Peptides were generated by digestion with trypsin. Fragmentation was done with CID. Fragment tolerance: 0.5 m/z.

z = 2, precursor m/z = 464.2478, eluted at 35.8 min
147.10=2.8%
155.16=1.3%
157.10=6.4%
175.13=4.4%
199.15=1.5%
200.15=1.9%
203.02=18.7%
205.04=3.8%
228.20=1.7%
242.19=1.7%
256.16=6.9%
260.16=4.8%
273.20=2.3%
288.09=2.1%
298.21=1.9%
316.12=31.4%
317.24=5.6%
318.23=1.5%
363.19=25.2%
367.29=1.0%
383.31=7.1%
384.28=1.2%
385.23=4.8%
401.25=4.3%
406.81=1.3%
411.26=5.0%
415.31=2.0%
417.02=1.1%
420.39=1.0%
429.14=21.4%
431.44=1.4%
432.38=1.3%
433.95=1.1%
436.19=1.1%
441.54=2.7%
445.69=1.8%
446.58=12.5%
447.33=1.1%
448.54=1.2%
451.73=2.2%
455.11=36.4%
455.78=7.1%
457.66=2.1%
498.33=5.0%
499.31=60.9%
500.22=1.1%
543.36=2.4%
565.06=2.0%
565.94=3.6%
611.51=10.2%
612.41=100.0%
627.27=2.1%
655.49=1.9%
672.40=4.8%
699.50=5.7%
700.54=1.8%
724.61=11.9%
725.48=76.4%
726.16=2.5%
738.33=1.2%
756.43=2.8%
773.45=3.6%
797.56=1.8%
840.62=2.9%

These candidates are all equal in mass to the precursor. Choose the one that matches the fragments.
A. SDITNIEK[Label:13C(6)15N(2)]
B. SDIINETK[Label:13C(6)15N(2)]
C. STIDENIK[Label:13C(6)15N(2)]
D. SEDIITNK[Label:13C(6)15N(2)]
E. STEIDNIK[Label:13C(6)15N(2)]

Selected: B, SDIINETK[Label:13C(6)15N(2)]. A count of matched b and y ions gives 11 for A, 15 for B, 6 for C, 6 for D and 6 for E.

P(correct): 0.99
Annotation: 612.41: y5, 725.48: y6, 499.31: y4, 455.11: precursor-H2O++, 316.12: b3, 363.19: y6++, 429.14: b4, 203.02: b2, 256.16: y2, 411.26: b4-H2O, 385.23: y3, 672.40: b6, 175.13: a2, 401.25: a4, 773.45: b7, 756.43: b7-NH3, 543.36: b5, 288.09: a3, 500.22: y4 13C